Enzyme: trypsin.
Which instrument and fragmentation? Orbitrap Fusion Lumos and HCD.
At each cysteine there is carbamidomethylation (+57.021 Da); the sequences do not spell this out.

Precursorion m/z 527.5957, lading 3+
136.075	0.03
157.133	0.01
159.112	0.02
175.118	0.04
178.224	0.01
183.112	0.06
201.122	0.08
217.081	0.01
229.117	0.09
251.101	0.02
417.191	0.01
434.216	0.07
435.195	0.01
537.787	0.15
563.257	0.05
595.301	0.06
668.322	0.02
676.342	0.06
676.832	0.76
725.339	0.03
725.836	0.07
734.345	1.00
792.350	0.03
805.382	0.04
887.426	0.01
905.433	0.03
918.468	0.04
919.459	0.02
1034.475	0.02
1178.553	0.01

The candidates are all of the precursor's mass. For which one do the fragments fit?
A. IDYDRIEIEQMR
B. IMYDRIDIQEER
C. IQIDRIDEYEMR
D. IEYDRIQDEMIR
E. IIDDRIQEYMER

A.

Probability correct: 99%
Fragment assignments:
- imm(Y), 136.075
- y1, 175.118
- a2, 201.122
- b2, 229.117
- y3-NH3, 417.191
- y3, 434.216
- internal YDR, 435.195
- y8^2, 537.787
- y4, 563.257
- y9^2, 595.301
- y10-NH3^2, 668.322
- y5, 676.342
- y10^2, 676.832
- y11-H2O^2, 725.339
- y11-NH3^2, 725.836
- y11^2, 734.345
- y6, 805.382
- b7-H2O, 887.426
- b7, 905.433
- y7, 918.468